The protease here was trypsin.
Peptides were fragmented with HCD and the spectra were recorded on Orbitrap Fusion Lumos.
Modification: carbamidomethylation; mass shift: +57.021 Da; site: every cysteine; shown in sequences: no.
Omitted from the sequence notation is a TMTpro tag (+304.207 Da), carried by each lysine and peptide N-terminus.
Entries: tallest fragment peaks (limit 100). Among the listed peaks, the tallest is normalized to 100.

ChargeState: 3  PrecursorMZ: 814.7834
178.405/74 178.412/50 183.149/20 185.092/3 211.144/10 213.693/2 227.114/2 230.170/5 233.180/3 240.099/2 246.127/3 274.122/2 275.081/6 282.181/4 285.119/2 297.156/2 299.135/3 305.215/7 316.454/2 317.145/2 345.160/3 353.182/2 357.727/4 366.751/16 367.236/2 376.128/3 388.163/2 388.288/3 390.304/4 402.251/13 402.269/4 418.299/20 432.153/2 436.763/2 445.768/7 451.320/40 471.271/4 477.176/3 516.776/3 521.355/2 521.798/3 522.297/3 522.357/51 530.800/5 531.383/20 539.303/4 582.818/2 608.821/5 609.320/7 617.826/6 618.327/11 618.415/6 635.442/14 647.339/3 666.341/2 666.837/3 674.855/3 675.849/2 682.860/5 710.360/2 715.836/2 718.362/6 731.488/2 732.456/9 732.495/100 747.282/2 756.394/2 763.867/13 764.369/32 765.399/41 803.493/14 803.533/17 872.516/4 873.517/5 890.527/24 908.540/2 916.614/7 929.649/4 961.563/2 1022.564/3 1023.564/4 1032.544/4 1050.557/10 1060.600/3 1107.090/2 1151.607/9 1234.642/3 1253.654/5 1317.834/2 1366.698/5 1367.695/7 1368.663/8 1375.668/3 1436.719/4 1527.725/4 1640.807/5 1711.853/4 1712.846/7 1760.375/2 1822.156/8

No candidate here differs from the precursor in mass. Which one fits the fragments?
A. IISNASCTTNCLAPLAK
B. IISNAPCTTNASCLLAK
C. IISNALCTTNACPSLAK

(A)
Matched b and y ions per candidate: 17 for A, 9 for B and 9 for C.

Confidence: 0.99
Identified fragments:
183.149 → PL-CO internal
211.144 → PL internal
246.127 → CL-CO internal
274.122 → CL internal
275.081 → NC internal
282.181 → LAP internal
299.135 → TTN-H2O internal
305.215 → tag ion
317.145 → TTN internal
345.160 → CLA internal
366.751 → y4++
376.128 → TNC internal
388.163 → NCL internal
390.304 → a1+
402.269 → y5++
418.299 → b1+
451.320 → y1+
477.176 → CTTN internal
522.357 → y2+
531.383 → b2+
618.415 → b3+
635.442 → y3+
732.456 → b4+
732.495 → y4+
803.493 → b5+
803.533 → y5+
872.516 → b6-H2O+
890.527 → b6+
916.614 → y6+
1022.564 → a7+
1023.564 → a7+ 13C
1032.544 → b7-H2O+
1050.557 → b7+
1151.607 → b8+
1234.642 → b9-H2O+
1366.698 → b10+
1367.695 → b10+ 13C